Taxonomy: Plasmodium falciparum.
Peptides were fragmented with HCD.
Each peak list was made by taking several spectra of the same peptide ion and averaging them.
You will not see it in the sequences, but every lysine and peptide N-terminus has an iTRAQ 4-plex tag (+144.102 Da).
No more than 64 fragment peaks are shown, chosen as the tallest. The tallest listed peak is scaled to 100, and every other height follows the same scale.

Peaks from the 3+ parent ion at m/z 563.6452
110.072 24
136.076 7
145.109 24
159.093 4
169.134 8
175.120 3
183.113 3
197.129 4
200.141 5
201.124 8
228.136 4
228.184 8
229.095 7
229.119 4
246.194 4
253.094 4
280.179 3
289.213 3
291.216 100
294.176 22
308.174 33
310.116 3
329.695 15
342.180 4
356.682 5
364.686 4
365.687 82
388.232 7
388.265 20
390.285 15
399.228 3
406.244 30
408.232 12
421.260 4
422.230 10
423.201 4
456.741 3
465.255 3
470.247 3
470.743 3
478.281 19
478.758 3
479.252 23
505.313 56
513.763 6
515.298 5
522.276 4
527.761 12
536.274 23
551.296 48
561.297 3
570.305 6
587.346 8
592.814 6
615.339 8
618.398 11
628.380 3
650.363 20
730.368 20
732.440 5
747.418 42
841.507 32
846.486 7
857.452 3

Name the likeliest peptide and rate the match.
{"YLGHDINNIVDK": "99%"}

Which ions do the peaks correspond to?
291.216 is y1, 406.244 is y2, 505.313 is y3, 618.398 is y4, 732.440 is y5, 846.486 is y6, 308.174 is b1, 421.260 is b2, 478.281 is b3, 615.339 is b4, 730.368 is b5, 365.687 is b5++, 422.230 is b6++, 479.252 is b7++, 536.274 is b8++, 592.814 is b9++, 388.232 is y2-H2O, 356.682 is b5-H2O++, 470.247 is b7-H2O++, 470.743 is b7-NH3++, 527.761 is b8-NH3++, 280.179 is a1, 587.346 is a4, 200.141 is int(IN-CO), 201.124 is int(DI-CO), 228.136 is int(IN), 229.095 is int(NN), 229.119 is int(DI), 253.094 is int(HD), 310.116 is int(GHD), 342.180 is int(INN), 423.201 is int(LGHD), 110.072 is imm. H, 136.076 is imm. Y, 145.109 is whole tag

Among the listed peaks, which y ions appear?
y1, y2, y3, y4, y5 and y6.

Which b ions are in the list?
b1, b2, b3, b4, b5, b6, b7, b8 and b9.

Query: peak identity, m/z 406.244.
It is y2 at m/z 406.244: the last 2 residues (DK), charge 1+.